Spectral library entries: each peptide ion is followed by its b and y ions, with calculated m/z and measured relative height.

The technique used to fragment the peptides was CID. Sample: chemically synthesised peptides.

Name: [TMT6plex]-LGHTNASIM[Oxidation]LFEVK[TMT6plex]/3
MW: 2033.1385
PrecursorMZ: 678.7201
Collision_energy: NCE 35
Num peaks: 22
376.28 65 y1
412.23 8 b6^2
455.75 8 b7^2
475.34 35 y2
506.29 3 y6^2
512.29 8 b8^2
537.33 5 b3
562.83 3 y7^2
585.81 100 b9^2
604.39 51 y3
642.35 86 b10^2
715.89 22 b11^2
751.46 46 y4
752.43 19 b5
780.41 81 b12^2
823.46 5 b6
829.94 46 b13^2
846.45 3 y13^2
864.54 16 y5
910.49 5 b7
1011.57 11 y6
1023.58 8 b8

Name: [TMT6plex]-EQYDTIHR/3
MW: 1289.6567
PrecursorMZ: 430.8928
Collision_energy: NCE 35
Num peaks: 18
156.59 5 y2^2
175.12 18 y1
213.13 8 y3^2
263.66 35 y4^2
312.18 88 y2
321.17 19 y5^2
359.21 10 b1
402.70 13 y6^2
466.73 9 y7^2
487.27 100 b2
526.31 68 y4
558.78 21 b7^2
641.34 34 y5
650.33 31 b3
765.36 35 b4
804.40 2 y6
866.41 14 b5
979.49 5 b6

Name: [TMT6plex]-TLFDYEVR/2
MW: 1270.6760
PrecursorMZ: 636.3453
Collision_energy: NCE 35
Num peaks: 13
274.19 46 y2
331.22 6 b1
444.30 6 b2
471.24 1 y7^2
566.29 81 y4
591.37 6 b3
681.32 2 y5
706.40 100 b4
828.39 5 y6
869.46 9 b5
941.47 8 y7
998.50 68 b6
1097.57 9 b7

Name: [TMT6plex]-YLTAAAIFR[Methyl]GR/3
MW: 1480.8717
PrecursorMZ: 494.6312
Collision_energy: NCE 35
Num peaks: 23
175.12 9 y1
232.14 9 y2
275.17 2 y4^2
331.71 9 y5^2
367.23 8 y6^2
393.23 18 b1
402.26 8 y3
438.26 7 y8^2
488.79 21 y9^2
506.32 11 b2
545.33 31 y10^2
549.33 12 y4
607.37 18 b3
625.88 16 b9^2
654.39 25 b10^2
662.41 100 y5
678.40 51 b4
733.45 6 y6
749.44 41 b5
804.48 2 y7
820.48 50 b6
933.56 10 b7
1080.63 1 b8

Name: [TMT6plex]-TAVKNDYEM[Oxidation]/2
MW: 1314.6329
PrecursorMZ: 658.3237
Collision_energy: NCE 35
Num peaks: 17
295.10 23 y2
402.26 8 b2
408.17 8 y6^2
429.75 15 b6^2
457.70 8 y7^2
458.16 38 y3
493.22 31 y8^2
501.32 31 b3
511.28 23 b7^2
573.19 23 y4
575.80 92 b8^2
629.42 92 b4
687.23 31 y5
743.46 23 b5
858.49 69 b6
1021.55 100 b7
1150.59 77 b8

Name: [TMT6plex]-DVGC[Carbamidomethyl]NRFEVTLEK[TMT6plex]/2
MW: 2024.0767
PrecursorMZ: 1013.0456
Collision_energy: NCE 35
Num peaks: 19
345.20 2 b1
376.28 6 y1
505.32 3 y2
618.40 2 y3
682.89 1 y9^2
719.45 4 y4
775.36 1 b5
791.42 5 y11^2
818.52 6 y5
825.41 4 b12^2
840.95 100 y12^2
931.46 3 b6
947.56 2 y6
1094.63 3 y7
1207.57 4 b8
1306.64 3 b9
1520.77 1 b11
1524.80 1 y10
1649.82 4 b12

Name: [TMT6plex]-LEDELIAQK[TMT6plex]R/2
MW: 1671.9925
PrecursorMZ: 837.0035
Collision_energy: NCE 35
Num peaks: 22
343.25 13 b1
472.30 29 b2
479.32 5 y6^2
532.38 6 y2
543.85 55 y7^2
587.32 100 b3
601.36 19 y8^2
660.44 12 y3
665.88 4 y9^2
716.37 35 b4
731.47 28 y4
749.95 34 b9^2
829.45 11 b5
844.56 11 y5
942.53 24 b6
957.64 24 y6
1013.57 8 b7
1086.68 87 y7
1141.63 9 b8
1201.71 15 y8
1330.75 15 y9
1498.89 15 b9

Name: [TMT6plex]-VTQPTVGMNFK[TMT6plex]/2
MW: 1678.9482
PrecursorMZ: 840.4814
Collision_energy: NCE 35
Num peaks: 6
329.24 14 b1
430.29 14 b2
558.34 43 b3
825.45 29 y5
1122.62 100 y8
1351.72 29 y10

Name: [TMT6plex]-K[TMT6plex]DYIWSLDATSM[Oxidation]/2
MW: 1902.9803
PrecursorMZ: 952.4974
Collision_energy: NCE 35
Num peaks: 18
587.43 2 b1
626.36 5 b6^2
682.90 5 b7^2
702.46 18 b2
740.31 100 y7
775.93 26 b9^2
826.46 36 b10^2
865.52 6 b3
869.97 16 b11^2
926.39 3 y8
978.60 11 b4
1164.68 10 b5
1202.54 1 y10
1251.71 3 b6
1364.80 4 b7
1479.82 6 b8
1550.86 5 b9
1651.91 2 b10

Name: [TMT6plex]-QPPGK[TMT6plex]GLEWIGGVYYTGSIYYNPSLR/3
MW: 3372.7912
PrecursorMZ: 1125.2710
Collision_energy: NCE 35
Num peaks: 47
358.23 17 b1
455.28 2 b2
472.29 6 y4
586.33 6 y5
609.36 4 b4
633.38 17 b8^2
717.36 4 y12^2
726.42 26 b9^2
749.39 9 y6
782.97 34 b10^2
811.48 17 b11^2
839.99 11 b12^2
848.42 2 y14^2
876.93 4 y15^2
889.52 36 b13^2
912.46 21 y7
961.99 9 y17^2
971.05 40 b14^2
1023.64 15 b6
1025.54 13 y8
1052.59 28 b15^2
1055.03 15 y18^2
1112.57 4 y9
1169.59 15 y10
1175.14 11 b18^2
1176.09 9 y20^2
1204.60 4 y21^2
1231.68 13 b19^2
1265.76 9 b8
1270.64 23 y11
1313.21 6 b20^2
1383.23 2 y22^2
1394.74 6 b21^2
1411.74 15 y23^2
1433.71 23 y12
1451.84 28 b9
1460.27 9 y24^2
1500.29 13 b23^2
1508.79 100 y25^2
1543.81 6 b24^2
1564.93 15 b10
1596.77 30 y13
1621.95 4 b11
1695.84 4 y14
1752.86 6 y15
1778.04 4 b13
1809.88 19 y16

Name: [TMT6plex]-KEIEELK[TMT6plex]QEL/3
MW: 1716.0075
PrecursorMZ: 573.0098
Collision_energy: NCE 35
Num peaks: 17
261.14 3 y2
365.22 5 b4^2
389.20 12 y3
429.74 10 b5^2
430.28 8 y5^2
486.28 68 b6^2
494.80 10 y6^2
559.32 5 y7^2
600.39 5 b3
615.86 5 y8^2
664.91 100 b7^2
729.43 65 b4
746.46 15 y4
793.46 8 b9^2
858.48 5 b5
859.55 5 y5
988.59 5 y6

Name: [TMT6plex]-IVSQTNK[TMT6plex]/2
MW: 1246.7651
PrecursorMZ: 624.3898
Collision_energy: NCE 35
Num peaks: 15
343.25 63 b1
360.22 1 y4^2
376.28 24 y1
403.73 1 y5^2
442.32 47 b2
453.27 1 y6^2
490.32 20 y2
529.35 24 b3
591.37 76 y3
657.41 17 b4
719.42 19 y4
758.46 12 b5
806.46 89 y5
872.50 15 b6
905.53 100 y6

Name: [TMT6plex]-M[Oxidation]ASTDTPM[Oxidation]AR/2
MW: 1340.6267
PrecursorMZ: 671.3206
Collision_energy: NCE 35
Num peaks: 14
377.21 4 b1
448.24 2 b2
483.22 1 y9^2
490.24 3 y4
535.27 1 b3
591.29 100 y5
706.32 1 y6
751.35 84 b5
807.37 1 y7
852.40 6 b6
894.40 2 y8
965.44 4 y9
1096.49 1 b8
1167.52 25 b9

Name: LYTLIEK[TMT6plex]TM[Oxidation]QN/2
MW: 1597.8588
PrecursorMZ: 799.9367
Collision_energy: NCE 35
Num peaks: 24
261.12 5 y2
277.15 2 b2
378.20 8 b3
408.15 11 y3
491.29 30 b4
498.26 3 y6^2
509.20 16 y4
545.84 2 b7^2
554.80 16 y7^2
596.36 6 b8^2
604.37 14 b5
611.34 14 y8^2
661.86 19 y9^2
669.88 16 b9^2
733.41 100 b6
743.39 58 y10^2
866.46 39 y5
995.50 62 y6
1090.67 50 b7
1108.59 19 y7
1191.72 23 b8
1221.67 3 y8
1322.72 2 y9
1338.75 22 b9